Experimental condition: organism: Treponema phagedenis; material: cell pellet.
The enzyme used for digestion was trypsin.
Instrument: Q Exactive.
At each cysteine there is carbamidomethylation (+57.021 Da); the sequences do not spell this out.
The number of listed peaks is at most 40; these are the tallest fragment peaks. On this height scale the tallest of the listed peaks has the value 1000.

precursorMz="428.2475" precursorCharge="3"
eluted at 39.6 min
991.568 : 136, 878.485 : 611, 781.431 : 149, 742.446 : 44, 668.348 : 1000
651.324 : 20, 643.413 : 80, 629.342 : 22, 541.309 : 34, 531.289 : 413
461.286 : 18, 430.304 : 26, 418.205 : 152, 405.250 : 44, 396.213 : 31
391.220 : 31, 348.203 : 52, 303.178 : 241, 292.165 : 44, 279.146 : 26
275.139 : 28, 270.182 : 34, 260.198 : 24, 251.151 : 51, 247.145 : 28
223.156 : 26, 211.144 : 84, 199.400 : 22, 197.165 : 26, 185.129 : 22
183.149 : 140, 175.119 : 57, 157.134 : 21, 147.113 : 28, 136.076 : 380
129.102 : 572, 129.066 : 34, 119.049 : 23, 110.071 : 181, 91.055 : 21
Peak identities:
110.071,imm H
129.066,internal-GA
136.076,imm Y
175.119,y1
183.149,internal-LP-CO
211.144,internal-LP
223.156,internal-IH-CO
251.151,internal-IH
275.139,b2-NH3
292.165,b2
303.178,y3
348.203,internal-PIH
391.220,y7 2+
405.250,b3
418.205,y4
461.286,internal-LPIH
531.289,y5
651.324,y6-NH3
668.348,y6
781.431,y7
878.485,y8
991.568,y9
Assignment: YKLPIHLDGAR
Estimated confidence: high, 99%
PTMs: none; Molecular formula: C59H95N17O15; Monoisotopic mass: 1281.7194 Da; Precursor error: +1.0 ppm; Order not shown by the fragments: Y1-K2, G9-A10